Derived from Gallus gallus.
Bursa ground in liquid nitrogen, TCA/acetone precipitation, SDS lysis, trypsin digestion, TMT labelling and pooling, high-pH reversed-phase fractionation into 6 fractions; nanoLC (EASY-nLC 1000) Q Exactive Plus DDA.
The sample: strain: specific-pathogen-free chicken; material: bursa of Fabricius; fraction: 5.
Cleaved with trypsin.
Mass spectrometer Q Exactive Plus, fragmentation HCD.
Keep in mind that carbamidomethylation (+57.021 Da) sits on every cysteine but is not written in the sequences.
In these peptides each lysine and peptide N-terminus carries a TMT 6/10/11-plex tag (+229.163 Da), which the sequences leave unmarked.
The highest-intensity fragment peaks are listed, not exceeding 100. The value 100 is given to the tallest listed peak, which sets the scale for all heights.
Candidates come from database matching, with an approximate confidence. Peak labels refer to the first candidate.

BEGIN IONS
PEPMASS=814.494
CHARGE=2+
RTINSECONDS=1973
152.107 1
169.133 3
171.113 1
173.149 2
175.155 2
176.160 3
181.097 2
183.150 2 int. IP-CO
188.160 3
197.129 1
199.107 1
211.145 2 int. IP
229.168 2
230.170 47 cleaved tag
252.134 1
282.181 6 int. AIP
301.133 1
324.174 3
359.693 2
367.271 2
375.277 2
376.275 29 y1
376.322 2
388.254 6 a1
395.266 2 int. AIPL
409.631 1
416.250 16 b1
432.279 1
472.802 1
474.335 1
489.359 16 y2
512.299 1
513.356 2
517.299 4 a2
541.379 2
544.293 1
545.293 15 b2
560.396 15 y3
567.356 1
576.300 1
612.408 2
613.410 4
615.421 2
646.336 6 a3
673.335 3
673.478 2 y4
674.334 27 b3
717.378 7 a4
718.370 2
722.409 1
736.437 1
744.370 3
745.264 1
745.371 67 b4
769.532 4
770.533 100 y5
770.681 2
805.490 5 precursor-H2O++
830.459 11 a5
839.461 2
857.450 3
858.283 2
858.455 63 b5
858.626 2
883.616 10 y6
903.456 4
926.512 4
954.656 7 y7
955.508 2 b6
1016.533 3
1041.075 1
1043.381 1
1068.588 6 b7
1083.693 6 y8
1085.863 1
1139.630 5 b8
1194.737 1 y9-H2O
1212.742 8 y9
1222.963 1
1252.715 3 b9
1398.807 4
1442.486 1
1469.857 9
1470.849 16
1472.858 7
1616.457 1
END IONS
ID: WEEAIPLALK
Confidence in the match: 99%
Formula: C72[13C]8H128N14[15N]2O19; Order not fixed by the main ion series: none